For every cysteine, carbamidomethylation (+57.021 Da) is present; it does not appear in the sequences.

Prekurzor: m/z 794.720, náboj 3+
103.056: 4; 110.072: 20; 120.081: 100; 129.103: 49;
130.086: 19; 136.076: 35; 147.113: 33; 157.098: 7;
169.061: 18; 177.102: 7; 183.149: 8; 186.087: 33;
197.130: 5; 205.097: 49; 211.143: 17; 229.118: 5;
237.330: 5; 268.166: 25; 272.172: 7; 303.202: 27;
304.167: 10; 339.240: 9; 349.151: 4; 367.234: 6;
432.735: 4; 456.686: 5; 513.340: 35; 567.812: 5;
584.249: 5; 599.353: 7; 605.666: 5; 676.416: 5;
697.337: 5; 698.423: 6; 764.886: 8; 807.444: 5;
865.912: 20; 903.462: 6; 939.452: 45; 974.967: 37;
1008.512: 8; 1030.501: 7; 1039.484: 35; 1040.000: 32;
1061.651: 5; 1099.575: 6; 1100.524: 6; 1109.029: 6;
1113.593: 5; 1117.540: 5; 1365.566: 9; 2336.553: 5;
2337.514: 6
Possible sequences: {"FGVEAFSDCLRYEMYPLGVK isolated at M+1": 0.99}
Monoisotopic mass: 2380.1232 Da | Explained intensity: 70% | Bonds covered: 11 of 19 | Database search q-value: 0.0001 | Protein match: D-beta-hydroxybutyrate dehydrogenase, mitochondrial (BDH1, Q02338) | Residues: 213-232 | Observed mass: 2381.138 Da (M+1 peak) | Residues whose order the peaks leave open: S7-D8, C9-E13, M14-Y15, P16-L17, G18-V19
Fragment ions:
103.056: 4 none; 110.072: 20 none; 120.081: 100 immonium F; 129.103: 49 y1-18;
130.086: 19 y1-17; 136.076: 35 immonium Y; 147.113: 33 y1; 157.098: 7 internal-GV;
169.061: 18 none; 177.102: 7 a2; 183.149: 8 internal-PL-28; 186.087: 33 none;
197.130: 5 none; 205.097: 49 b2; 211.143: 17 internal-PL; 229.118: 5 internal-VE;
237.330: 5 none; 268.166: 25 internal-PLG; 272.172: 7 none; 303.202: 27 y3;
304.167: 10 b3; 339.240: 9 none; 349.151: 4 none; 367.234: 6 internal-PLGV;
432.735: 4 none; 456.686: 5 none; 513.340: 35 y5; 567.812: 5 none;
584.249: 5 none; 599.353: 7 none; 605.666: 5 none; 676.416: 5 none;
697.337: 5 none; 698.423: 6 none; 764.886: 8 y12(2+); 807.444: 5 y7;
865.912: 20 y14(2+); 903.462: 6 none; 939.452: 45 y15(2+); 974.967: 37 y16(2+);
1008.512: 8 none; 1030.501: 7 none; 1039.484: 35 y17(2+); 1040.000: 32 none;
1061.651: 5 none; 1099.575: 6 none; 1100.524: 6 none; 1109.029: 6 none;
1113.593: 5 none; 1117.540: 5 y19(2+); 1365.566: 9 none; 2336.553: 5 none;
2337.514: 6 none

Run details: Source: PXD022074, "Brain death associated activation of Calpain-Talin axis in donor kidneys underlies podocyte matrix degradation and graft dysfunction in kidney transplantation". Sample from Homo sapiens. The digestion used trypsin. Spectrometer: Q Exactive HF.